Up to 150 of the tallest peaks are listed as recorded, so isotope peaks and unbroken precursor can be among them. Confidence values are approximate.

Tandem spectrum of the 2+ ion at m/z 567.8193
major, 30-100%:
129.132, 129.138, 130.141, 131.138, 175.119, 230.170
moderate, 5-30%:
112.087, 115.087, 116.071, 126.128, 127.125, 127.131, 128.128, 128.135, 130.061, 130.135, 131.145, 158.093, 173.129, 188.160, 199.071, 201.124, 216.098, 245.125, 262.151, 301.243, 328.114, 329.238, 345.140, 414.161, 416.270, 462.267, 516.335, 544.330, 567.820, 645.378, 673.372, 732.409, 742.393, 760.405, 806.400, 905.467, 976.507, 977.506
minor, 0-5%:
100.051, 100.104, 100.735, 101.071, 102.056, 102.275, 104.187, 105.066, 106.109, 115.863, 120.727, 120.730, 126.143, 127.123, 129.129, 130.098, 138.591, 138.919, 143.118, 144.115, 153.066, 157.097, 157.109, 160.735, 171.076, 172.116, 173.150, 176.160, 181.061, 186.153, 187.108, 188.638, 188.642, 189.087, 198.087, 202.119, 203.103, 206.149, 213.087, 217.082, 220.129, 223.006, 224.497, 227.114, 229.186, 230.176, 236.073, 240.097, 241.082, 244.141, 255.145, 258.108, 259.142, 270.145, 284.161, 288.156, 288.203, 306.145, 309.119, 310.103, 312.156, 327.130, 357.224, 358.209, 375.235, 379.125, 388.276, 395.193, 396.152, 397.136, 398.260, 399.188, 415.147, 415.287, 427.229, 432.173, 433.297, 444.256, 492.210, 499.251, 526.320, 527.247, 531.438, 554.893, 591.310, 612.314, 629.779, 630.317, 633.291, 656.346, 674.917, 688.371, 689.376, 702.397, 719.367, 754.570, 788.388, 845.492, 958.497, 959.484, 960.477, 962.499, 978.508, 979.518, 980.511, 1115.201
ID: EGK(tmt)ESLSR
Match probability: 0.98
Other candidates: n/a
PTMs: a TMT 6/10/11-plex tag on K3
Mass error: -0.3 ppm
Bonds covered: 5 of 7
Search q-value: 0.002
Species: Drosophila melanogaster
Neutral mass: 1133.624 Da
Identified fragments:
ion	m/z
reporter	130.141
whole tag	230.170
reporter	131.138
y1	175.119
reporter	129.138
reporter	129.132
b4	673.372
reporter	131.145
reporter	127.125
b5	760.405
reporter	130.135
reporter	126.128
b3	544.330
reporter	127.131
y1-NH3	158.093
y2-NH3	245.125
reporter	128.128
y4	462.267
reporter	128.135
y2	262.151
a4	645.378
a5	732.409
b5-H2O	742.393
imm R-NH3	112.087
precursor²⁺	567.820
a3	516.335
b3-H2O	526.320
a1	102.056
y3	375.235
y5	591.310
y4-H2O	444.256
y1-H2O	157.109
y3-NH3	358.209
reporter	129.129
y2-H2O	244.141
b4-NH3	656.346
reporter	127.123
y3-H2O	357.224
SLS internal	288.156
SLS-H2O internal	270.145

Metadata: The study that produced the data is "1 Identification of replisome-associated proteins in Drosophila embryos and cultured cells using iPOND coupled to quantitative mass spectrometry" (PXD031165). The material is from Drosophila melanogaster. Proteolysis: trypsin. Which fragmentation method? HCD.